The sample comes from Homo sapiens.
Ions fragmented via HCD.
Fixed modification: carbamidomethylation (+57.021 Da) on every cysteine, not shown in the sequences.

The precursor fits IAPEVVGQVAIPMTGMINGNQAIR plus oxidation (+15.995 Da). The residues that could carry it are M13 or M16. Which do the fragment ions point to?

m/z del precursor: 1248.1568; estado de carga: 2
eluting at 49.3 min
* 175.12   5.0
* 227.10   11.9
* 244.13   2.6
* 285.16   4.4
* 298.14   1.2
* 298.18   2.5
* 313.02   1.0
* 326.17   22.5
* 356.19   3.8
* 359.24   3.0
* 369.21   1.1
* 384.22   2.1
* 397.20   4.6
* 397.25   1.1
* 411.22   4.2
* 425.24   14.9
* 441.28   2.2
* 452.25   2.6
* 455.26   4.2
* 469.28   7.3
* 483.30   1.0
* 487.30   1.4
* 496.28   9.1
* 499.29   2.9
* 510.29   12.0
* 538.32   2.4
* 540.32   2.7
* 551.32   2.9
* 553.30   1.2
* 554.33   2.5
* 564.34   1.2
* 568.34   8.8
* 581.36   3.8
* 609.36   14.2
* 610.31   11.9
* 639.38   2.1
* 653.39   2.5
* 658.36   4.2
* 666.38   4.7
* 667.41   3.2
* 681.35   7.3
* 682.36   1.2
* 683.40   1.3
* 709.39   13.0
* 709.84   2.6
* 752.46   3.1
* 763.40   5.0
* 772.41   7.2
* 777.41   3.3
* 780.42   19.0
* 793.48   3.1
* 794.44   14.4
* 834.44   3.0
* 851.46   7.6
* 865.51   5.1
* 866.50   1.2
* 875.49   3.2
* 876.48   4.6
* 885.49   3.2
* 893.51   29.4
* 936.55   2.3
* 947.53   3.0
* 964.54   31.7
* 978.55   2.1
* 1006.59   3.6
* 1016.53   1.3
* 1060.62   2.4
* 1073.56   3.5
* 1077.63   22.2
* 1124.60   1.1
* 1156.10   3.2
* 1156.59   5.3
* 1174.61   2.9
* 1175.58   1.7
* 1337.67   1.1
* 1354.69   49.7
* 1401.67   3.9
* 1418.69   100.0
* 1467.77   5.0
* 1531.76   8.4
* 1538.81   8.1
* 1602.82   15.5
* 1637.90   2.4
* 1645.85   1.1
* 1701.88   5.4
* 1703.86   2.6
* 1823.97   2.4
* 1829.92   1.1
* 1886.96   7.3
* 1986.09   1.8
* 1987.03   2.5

y(9) at 1016.53, y(10) at 1073.56 and y(11) at 1174.61 can be explained by M13 but not by M16. The residue carrying it is M13: IAPEVVGQVAIPM(ox)TGMINGNQAIR.

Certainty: 0.99
Assignments: y(1) = 175.12 | y(3) = 359.24 | y(4) = 487.30 | y(6) = 658.36 | y(7) = 772.41 | y(8) = 885.49 | y(9) = 1016.53 | y(10) = 1073.56 | y(11) = 1174.61 | y(13) = 1418.69 | y(13)^2+ = 709.84 | y(14) = 1531.76 | y(15) = 1602.82 | y(16) = 1701.88 | y(17) = 1829.92 | y(18) = 1886.96 | y(22)^2+ = 1156.10 | b(4) = 411.22 | b(5) = 510.29 | b(6) = 609.36 | b(7) = 666.38 | b(8) = 794.44 | b(9) = 893.51 | b(10) = 964.54 | b(11) = 1077.63 | y(11)-18 = 1156.59 | y(13)-64 = 1354.69 | y(13)-17 = 1401.67 | y(14)-64 = 1467.77 | y(15)-64 = 1538.81 | b(8)-17 = 777.41 | b(9)-18 = 875.49 | b(9)-17 = 876.48 | b(10)-17 = 947.53 | a(6) = 581.36 | a(9) = 865.51 | a(10) = 936.55 | int. PE = 227.10 | int. VGQ = 285.16 | int. APE = 298.14 | int. PEV = 326.17 | int. GQVA = 356.19 | int. VVGQ = 384.22 | int. PEVV = 425.24